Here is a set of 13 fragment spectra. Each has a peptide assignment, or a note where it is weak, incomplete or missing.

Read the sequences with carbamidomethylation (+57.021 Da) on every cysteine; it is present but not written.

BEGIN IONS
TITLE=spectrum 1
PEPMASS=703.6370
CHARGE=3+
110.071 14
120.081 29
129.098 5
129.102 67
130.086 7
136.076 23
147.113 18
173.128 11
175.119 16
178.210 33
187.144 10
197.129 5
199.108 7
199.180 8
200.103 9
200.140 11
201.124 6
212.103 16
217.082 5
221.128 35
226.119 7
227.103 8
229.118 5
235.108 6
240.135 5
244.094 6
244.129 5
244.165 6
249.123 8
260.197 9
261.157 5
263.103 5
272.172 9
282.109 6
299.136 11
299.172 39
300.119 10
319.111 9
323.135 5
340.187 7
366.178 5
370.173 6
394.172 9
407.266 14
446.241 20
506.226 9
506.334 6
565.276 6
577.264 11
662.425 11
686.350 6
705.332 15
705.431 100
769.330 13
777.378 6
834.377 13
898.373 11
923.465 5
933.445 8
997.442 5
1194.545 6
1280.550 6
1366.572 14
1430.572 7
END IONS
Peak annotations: none
Match: none found

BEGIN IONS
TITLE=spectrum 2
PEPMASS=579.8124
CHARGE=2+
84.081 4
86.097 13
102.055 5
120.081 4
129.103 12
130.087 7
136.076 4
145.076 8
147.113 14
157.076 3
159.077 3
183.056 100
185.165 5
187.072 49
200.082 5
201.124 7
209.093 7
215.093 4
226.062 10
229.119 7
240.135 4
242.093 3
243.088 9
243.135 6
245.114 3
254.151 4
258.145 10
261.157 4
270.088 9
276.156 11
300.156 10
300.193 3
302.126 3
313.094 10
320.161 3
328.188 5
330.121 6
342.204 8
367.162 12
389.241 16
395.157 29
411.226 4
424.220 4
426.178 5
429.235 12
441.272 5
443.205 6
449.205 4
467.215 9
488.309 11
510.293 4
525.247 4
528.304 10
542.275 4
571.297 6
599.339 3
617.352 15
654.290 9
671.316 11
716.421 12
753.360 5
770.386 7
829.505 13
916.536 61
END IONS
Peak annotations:
| m/z | ion |
|---|---|
| 147.113 | y1 |
| 276.156 | y2 |
| 389.241 | y3 |
| 488.309 | y4 |
| 671.316 | b5 |
| 770.386 | b6 |
| 129.103 | y1-H2O |
| 130.087 | y1-NH3 |
| 258.145 | y2-H2O |
| 654.290 | b5-NH3 |
| 753.360 | b6-NH3 |
| 571.297 | precursor-NH3^2 |
| 342.204 | int. VLE |
| 84.081 | Imm-K-NH3 |
| 86.097 | Imm-L/I |
| 102.055 | Imm-E |
| 120.081 | Imm-F |
Match: LT[Phospho]TKFVLEK
Confidence in the match: 50%
Alternatives: LTT[Phospho]KFVLEK (prob. 45%)
These differ only in where the modification sits.

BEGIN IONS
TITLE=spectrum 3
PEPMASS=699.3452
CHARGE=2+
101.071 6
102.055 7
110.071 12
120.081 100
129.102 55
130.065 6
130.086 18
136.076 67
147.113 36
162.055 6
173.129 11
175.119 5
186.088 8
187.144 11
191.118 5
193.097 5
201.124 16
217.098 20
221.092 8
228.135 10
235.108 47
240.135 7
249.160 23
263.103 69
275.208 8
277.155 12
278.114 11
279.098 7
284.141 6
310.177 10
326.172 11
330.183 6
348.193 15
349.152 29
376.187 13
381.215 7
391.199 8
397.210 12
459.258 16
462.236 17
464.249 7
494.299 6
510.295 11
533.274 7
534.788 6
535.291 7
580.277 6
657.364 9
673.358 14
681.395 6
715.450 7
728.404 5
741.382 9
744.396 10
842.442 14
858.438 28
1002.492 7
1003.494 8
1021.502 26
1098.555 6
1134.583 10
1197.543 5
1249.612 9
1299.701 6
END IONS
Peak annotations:
| m/z | ion |
|---|---|
| 147.113 | y1 |
| 397.210 | y3 |
| 510.295 | y4 |
| 263.103 | b2 |
| 376.187 | b3 |
| 129.102 | y1-H2O |
| 130.086 | y1-NH3 |
| 235.108 | a2 |
| 348.193 | a3 |
| 120.081 | Imm-F |
| 136.076 | Imm-Y |
Match: FDLY[Phospho]LRIYSK
Confidence in the match: 90%
Alternatives: FDLYLRIYS[Phospho]K (prob. 5%)
These differ only in where the modification sits.
Modified residues: phosphorylation on Y4; Error: -2.4 ppm; Share of listed intensity explained: 45%

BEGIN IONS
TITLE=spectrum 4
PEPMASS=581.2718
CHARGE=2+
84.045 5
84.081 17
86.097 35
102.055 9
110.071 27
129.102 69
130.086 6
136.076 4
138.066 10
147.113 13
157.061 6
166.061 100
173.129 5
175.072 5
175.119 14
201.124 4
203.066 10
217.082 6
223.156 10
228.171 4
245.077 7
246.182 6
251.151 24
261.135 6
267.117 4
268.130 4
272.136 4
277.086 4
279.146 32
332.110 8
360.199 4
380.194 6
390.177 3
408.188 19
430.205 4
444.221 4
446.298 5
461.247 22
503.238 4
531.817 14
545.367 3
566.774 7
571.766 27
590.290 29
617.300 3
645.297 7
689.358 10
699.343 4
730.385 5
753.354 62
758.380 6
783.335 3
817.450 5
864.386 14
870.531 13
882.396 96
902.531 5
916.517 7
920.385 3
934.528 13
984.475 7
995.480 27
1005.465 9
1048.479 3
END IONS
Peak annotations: none
Match: no confident match

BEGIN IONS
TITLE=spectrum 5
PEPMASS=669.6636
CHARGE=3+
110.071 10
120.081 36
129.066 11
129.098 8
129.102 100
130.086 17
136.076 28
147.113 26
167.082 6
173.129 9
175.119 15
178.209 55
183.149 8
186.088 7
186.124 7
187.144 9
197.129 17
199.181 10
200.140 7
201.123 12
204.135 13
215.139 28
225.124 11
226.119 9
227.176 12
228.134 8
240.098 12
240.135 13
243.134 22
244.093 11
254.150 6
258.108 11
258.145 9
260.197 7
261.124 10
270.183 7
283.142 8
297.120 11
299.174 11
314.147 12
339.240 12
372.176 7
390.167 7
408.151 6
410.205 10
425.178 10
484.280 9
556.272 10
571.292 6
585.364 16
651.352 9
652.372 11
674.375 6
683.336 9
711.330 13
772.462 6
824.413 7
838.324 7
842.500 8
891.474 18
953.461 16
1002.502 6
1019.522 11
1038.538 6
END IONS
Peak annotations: none
Match: unknown

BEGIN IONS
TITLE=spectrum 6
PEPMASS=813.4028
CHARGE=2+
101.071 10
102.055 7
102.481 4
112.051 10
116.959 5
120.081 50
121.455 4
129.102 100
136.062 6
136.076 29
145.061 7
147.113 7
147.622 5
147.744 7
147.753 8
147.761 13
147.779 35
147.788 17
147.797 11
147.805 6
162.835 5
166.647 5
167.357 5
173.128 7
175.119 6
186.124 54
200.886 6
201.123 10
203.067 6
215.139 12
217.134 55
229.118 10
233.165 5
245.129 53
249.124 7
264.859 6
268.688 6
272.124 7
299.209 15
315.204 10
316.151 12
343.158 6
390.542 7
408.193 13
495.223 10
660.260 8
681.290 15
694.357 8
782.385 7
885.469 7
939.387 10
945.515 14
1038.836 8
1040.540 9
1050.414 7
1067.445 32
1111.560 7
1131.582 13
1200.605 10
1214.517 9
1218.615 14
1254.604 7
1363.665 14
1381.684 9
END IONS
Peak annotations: none
Match: not identified

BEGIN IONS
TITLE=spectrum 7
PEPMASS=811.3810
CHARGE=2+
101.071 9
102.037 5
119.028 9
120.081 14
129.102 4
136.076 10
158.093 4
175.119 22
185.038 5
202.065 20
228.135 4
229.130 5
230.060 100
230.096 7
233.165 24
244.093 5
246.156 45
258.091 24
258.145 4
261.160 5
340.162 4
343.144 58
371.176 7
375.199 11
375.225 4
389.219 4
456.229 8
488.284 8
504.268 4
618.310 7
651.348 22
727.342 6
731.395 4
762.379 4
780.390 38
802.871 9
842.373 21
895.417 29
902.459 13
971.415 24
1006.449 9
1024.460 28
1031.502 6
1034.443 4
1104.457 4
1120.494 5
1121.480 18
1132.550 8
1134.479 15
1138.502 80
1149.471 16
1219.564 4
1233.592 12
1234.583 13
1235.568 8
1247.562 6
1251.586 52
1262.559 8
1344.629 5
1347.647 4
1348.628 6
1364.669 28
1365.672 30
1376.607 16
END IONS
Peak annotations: none
Match: no peptide assigned

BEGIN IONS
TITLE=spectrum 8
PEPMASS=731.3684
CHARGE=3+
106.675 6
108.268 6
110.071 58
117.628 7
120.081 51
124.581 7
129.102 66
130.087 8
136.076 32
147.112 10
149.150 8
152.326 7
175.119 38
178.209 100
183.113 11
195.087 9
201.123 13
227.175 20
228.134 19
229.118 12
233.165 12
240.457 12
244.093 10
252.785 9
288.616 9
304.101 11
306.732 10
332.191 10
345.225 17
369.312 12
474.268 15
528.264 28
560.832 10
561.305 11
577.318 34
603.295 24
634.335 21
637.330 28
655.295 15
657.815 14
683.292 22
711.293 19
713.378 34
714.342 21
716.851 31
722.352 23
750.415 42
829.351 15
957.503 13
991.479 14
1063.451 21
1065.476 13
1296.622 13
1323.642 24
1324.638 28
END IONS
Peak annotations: none
Match: no confident match

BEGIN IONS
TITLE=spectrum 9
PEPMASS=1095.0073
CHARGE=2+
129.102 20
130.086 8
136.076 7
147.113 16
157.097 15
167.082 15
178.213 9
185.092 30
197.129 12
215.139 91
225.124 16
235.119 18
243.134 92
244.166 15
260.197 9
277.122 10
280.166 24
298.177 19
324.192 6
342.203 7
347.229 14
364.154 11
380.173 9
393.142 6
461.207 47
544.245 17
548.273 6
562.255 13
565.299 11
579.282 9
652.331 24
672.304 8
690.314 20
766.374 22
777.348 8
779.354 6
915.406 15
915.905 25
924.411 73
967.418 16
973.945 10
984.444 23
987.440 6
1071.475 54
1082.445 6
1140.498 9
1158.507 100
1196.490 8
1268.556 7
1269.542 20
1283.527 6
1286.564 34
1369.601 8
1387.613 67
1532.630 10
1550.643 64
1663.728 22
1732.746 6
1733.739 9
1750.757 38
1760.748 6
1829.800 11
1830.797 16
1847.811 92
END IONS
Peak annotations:
| m/z | ion |
|---|---|
| 147.113 | y1 |
| 260.197 | y2 |
| 347.229 | y3 |
| 1550.643 | y12 |
| 1663.728 | y13 |
| 1750.757 | y14 |
| 1847.811 | y15 |
| 924.411 | y15^2 |
| 973.945 | y16^2 |
| 243.134 | b2 |
| 342.203 | b3 |
| 129.102 | y1-H2O |
| 130.086 | y1-NH3 |
| 1532.630 | y12-H2O |
| 1732.746 | y14-H2O |
| 1733.739 | y14-NH3 |
| 1829.800 | y15-H2O |
| 1830.797 | y15-NH3 |
| 915.406 | y15-H2O^2 |
| 915.905 | y15-NH3^2 |
| 225.124 | b2-H2O |
| 324.192 | b3-H2O |
| 215.139 | a2 |
| 157.097 | int. PS-CO |
| 167.082 | int. PS-H2O |
| 185.092 | int. PS |
| 197.129 | int. VP |
| 280.166 | int. PSL-H2O |
| 298.177 | int. PSL |
Match: ELVPSLM[Oxidation]TQSSWNS[Phospho]WSLK
Confidence in the match: 55%
Alternatives: ELVPSLM[Oxidation]TQSS[Phospho]WNSWSLK (prob. 15%); ELVPSLM[Oxidation]TQS[Phospho]SWNSWSLK (prob. 10%)
These differ only in where the modification sits.

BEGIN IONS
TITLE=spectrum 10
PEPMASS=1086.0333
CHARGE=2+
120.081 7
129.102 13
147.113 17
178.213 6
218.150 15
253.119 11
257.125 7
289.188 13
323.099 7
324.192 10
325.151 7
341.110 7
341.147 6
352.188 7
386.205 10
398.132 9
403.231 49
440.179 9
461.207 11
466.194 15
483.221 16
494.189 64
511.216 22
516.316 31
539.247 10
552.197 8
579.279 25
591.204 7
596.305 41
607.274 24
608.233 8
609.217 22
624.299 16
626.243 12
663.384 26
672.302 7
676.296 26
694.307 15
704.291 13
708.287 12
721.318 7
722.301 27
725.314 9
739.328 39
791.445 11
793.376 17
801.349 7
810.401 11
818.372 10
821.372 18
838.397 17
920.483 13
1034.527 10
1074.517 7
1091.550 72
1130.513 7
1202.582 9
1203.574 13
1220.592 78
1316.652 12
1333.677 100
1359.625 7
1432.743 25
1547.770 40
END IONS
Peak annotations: none
Match: no peptide assigned

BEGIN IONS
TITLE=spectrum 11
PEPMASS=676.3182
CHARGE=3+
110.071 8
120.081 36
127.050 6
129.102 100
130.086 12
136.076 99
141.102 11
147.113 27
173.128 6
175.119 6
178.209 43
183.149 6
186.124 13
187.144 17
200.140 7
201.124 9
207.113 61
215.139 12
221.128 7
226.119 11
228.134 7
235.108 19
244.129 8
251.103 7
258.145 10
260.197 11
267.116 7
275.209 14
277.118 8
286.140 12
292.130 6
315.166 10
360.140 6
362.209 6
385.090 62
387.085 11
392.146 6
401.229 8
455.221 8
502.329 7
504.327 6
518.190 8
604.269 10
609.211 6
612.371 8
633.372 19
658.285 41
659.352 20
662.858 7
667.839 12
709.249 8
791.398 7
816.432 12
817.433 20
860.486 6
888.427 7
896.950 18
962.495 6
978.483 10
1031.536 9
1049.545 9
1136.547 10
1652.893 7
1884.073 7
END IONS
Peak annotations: none
Match: no confident match

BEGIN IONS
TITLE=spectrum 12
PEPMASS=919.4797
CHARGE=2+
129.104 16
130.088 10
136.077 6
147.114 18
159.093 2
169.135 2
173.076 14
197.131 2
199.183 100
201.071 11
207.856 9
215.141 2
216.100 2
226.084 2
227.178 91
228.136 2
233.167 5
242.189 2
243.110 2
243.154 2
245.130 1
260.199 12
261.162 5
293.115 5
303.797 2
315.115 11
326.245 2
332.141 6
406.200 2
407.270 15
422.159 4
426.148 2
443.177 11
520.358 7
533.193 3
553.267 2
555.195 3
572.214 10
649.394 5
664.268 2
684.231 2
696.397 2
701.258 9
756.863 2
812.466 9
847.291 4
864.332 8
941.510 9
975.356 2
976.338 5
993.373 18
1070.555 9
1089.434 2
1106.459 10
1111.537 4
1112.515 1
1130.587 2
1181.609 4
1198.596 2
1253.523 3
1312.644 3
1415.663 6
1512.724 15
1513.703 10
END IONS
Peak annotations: none
Match: unidentified

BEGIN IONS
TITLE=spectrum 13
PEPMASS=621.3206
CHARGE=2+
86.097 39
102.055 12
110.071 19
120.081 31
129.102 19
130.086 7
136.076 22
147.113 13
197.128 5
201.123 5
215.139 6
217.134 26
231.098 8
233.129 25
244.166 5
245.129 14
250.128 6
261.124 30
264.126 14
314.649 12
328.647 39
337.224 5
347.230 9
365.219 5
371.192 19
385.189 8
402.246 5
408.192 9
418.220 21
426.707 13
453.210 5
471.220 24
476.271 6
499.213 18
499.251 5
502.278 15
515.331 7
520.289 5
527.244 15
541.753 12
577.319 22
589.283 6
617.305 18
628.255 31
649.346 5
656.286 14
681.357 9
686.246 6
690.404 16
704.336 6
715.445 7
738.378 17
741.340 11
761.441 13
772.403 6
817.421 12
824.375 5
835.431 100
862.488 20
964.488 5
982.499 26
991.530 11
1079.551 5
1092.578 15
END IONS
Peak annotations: none
Match: not identified

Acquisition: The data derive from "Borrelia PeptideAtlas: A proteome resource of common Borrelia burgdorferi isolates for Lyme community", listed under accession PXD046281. Derived from Borreliella burgdorferi.